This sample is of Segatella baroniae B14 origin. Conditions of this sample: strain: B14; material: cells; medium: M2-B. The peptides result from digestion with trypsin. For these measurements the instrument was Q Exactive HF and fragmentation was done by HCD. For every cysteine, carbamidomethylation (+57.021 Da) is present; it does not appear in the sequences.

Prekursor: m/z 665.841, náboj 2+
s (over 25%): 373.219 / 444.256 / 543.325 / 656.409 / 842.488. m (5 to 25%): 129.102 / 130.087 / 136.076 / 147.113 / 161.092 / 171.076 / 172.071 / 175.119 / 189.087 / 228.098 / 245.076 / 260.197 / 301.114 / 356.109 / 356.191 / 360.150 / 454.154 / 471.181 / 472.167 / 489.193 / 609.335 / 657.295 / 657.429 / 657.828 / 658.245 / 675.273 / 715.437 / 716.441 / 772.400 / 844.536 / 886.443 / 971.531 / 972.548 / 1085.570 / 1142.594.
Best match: TSGNEWIVAPTR
Estimated probability: 99%
Modified residues: none; Matched intensity: 77%; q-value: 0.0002; Protein match: Uncharacterized protein (PBR_2886, D8DTD0); Species: Segatella baroniae; Measured neutral mass: 1329.667 Da; Order not shown by the fragments: T1-S2, P10-T11
Ions assigned:
m/z 175.119: y1
m/z 373.219: y3
m/z 444.256: y4
m/z 543.325: y5
m/z 656.409: y6
m/z 842.488: y7
m/z 971.531: y8
m/z 1085.570: y9
m/z 1142.594: y10
m/z 189.087: b2
m/z 360.150: b4
m/z 489.193: b5
m/z 675.273: b6
m/z 356.191: y3-NH3
m/z 171.076: b2-H2O
m/z 228.098: b3-H2O
m/z 471.181: b5-H2O
m/z 472.167: b5-NH3
m/z 658.245: b6-NH3
m/z 161.092: a2
m/z 172.071: int GN
m/z 301.114: int GNE